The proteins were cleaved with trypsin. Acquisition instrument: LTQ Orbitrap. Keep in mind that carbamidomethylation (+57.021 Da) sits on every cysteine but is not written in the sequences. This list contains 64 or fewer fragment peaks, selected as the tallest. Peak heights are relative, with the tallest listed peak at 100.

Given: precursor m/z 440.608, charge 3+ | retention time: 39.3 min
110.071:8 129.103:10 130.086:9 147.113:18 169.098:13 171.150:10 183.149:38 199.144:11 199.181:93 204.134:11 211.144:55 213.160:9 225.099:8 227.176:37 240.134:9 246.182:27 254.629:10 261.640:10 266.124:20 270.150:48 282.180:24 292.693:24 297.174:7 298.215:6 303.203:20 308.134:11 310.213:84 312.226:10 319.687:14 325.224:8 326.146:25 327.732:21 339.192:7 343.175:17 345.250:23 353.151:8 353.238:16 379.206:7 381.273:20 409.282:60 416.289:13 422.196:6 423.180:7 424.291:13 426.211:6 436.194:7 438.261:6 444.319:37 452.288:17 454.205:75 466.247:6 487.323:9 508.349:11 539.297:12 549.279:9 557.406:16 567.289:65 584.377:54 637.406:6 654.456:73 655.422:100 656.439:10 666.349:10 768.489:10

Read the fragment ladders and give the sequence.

The precursor is at m/z 440.608, its charge is 3+, and its neutral mass is 1318.802 Da.

y ladder (C-terminus first), start = water + proton (19.018):
y1 147.113: +128.095 = K
y2 246.182: +99.069 = V
y3 345.250: +99.068 = V
y4 444.319: +99.069 = V
y5 557.406: +113.087 = L/I
y6 654.456: +97.050 = P
Mass difference, last y ion to MH+: 665.35 = a gap that this step does not resolve

b series | from N-terminus | start H+ (1.007):
b? 326.146: +325.139 = a gap that this step does not resolve
b? 454.205: +128.059 = Q
b? 567.289: +113.084 = L/I

Joining the ladders at b 567.289 and y 654.456: 99.07 = V

These steps get as far as (325.139 Da)QLVPLVVVK, leaving the gaps open. I and L are not distinguished.

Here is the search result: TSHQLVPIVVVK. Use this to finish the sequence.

The gap of 325.139 is TSH, calculated 325.139.
Whole peptide: calculated 1318.797 Da, measured 1318.802.

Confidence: near certain, 99%
Matched peaks:
imm(H)	110.07
y1-H2O	129.10
y1-NH3	130.09
y1	147.11
y2	246.18
b3-H2O	308.13
int LVP	310.21
int IVV	312.23
b3	326.15
y6^2	327.73
y3	345.25
int VPIV	409.28
a4	426.21
b4-H2O	436.19
y4	444.32
b4	454.21
int PIVVV	508.35
a5	539.30
b5-H2O	549.28
y5	557.41
b5	567.29
y6	654.46
Probable co-eluting peptide: LIAPALVGK (2+), giving y2 204.13, b2 227.18, b3 298.22, y3 303.20, y4 416.29, y5 487.32, y6 584.38